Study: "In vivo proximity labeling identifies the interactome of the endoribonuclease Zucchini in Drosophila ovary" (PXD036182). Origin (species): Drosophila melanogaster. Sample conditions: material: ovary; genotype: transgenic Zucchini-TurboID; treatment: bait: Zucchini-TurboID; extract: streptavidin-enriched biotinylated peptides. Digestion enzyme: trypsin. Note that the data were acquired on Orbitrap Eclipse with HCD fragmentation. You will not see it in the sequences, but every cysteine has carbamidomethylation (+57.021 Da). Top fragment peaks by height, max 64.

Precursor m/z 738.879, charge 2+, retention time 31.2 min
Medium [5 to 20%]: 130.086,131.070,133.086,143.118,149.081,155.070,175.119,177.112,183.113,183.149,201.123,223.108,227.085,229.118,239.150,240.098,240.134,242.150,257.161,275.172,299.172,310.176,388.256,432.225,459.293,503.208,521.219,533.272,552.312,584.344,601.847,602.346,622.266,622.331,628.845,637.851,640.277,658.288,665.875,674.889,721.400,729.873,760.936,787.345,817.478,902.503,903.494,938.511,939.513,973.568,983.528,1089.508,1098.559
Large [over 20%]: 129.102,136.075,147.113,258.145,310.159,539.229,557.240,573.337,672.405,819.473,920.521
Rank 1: DSK(bio)TFVNALQK [90%]
Mods: biotinylation on K3
Molecular formula: C65H105N17O20S
Bond coverage: 9 of 10
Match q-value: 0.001
Protein match: Eukaryotic translation initiation factor 3 subunit E (eIF3e, O77410)
Neutral mass: 1475.743 Da
Labelled peaks: [(147.113, "y1"), (275.172, "y2"), (388.256, "y3"), (459.293, "y4"), (573.337, "y5"), (672.405, "y6"), (819.473, "y7"), (920.521, "y8"), (637.851, "y9++"), (557.240, "b3"), (658.288, "b4"), (1089.508, "b8"), (129.102, "y1-H2O"), (130.086, "y1-NH3"), (257.161, "y2-H2O"), (258.145, "y2-NH3"), (902.503, "y8-H2O"), (903.494, "y8-NH3"), (628.845, "y9-H2O++"), (539.229, "b3-H2O"), (640.277, "b4-H2O"), (787.345, "b5-H2O"), (729.873, "parent-H2O++"), (242.150, "int. LQ"), (299.172, "int. NAL"), (432.225, "int. FVNA")]